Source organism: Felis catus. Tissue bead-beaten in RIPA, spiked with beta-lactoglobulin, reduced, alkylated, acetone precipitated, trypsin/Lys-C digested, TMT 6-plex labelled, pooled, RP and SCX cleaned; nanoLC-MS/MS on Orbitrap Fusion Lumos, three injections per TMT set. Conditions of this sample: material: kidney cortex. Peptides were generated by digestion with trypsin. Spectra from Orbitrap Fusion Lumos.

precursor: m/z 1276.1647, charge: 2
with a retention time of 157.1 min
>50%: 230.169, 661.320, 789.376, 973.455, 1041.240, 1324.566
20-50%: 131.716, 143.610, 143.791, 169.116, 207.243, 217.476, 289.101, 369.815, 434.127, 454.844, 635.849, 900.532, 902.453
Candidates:
1) (tmt)-NMADQIVQEIC(cam)SQIQSTK(tmt)	toss-up
Precursor neutral mass: 2550.315 Da
Fragment ions: b4 at 661.320, b5 at 789.376, b6 at 902.453, cleaved tag at 230.169